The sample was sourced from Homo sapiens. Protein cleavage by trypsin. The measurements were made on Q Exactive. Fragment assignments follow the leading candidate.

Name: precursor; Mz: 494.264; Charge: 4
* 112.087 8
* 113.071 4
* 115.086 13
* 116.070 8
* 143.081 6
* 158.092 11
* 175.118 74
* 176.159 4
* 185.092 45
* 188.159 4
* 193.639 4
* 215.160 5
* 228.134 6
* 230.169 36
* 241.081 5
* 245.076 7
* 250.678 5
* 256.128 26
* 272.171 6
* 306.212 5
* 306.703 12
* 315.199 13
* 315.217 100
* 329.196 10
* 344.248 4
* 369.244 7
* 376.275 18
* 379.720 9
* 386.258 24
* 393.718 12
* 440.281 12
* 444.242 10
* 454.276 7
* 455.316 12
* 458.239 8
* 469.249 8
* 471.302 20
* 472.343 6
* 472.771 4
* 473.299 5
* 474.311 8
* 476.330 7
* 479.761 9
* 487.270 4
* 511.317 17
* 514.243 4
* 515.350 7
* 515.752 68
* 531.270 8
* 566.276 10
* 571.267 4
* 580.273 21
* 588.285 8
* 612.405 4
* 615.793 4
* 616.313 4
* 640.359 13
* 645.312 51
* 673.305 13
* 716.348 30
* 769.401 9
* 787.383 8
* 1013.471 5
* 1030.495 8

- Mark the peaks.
  immonium R-NH3 at 112.087; int. AA-CO at 115.086; int. AA at 143.081; y1-NH3 at 158.092; y1 at 175.118; b1²⁺ at 193.639; cleaved tag at 230.169; int. ED at 245.076; y3-NH3²⁺ at 306.703; y3²⁺ at 315.217; b4²⁺ at 329.196; b5²⁺ at 393.718; b2-NH3 at 440.281; int. PK(tmt) at 455.316; b6²⁺ at 458.239; y6²⁺ at 472.771; b3-NH3 at 511.317; y2-NH3 at 515.350; b7²⁺ at 515.752; b8-H2O²⁺ at 571.267; b8²⁺ at 580.273; y3-NH3 at 612.405; b9²⁺ at 615.793; b4-NH3 at 640.359; b10²⁺ at 673.305; b5-NH3 at 769.401; b7-NH3 at 1013.471; b7 at 1030.495

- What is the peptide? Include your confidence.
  {"(tmt)-RAAEEEDEADPK(tmt)R": "high, 99%"}

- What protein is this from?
  Parathymosin (PTMS, P20962), residues 81 to 93.

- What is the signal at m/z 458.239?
  m/z 458.239, ion b6²⁺, the first 6 residues (RAAEEE), charge 2+.